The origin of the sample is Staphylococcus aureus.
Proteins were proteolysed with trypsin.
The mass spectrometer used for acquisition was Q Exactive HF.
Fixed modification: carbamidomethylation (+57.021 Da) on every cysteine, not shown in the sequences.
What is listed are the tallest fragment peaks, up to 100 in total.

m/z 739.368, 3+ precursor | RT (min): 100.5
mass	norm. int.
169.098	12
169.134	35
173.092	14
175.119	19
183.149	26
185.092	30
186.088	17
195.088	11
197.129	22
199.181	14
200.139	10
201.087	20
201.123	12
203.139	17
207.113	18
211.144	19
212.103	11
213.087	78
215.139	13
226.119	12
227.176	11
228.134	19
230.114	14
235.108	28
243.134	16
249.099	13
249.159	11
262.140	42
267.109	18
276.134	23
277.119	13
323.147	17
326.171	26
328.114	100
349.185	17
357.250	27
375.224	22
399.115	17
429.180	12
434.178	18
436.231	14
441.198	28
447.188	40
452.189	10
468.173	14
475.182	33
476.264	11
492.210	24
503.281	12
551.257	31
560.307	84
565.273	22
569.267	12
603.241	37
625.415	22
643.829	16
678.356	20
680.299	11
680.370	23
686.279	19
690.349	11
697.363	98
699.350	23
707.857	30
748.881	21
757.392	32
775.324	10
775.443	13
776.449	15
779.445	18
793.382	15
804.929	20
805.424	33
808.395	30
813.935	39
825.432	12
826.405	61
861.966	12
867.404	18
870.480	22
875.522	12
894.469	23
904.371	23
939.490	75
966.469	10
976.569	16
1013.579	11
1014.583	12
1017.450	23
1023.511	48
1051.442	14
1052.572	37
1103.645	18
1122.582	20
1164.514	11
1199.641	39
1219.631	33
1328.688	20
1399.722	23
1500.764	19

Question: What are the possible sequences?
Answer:
1) LPDDFQTAEFLLEHGQLDK 0.99

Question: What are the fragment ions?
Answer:
int PDD: 328.114
y6: 697.363
y5: 560.307
y8: 939.490
y7: 826.405
y2: 262.140
y10: 1199.641
int PDDFQ: 603.241
y9: 1052.572
int PDDF: 475.182
y7-H2O: 808.395
b4: 441.198
b3: 326.171
a2: 183.149
int DFQT: 492.210
b9: 1017.450
y12: 1399.722
y3: 375.224
y11: 1328.688
y13: 1500.764
b2: 211.144
int HGQ: 323.147
y6^2+: 349.185
int HGQL: 436.231
y4: 503.281
b10: 1164.514
int EHGQ: 452.189

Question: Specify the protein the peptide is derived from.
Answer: Acetyl-coenzyme A carboxylase carboxyl transferase subunit beta (accD, Q99TG2), residues 244 to 262.

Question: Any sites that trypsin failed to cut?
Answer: None present.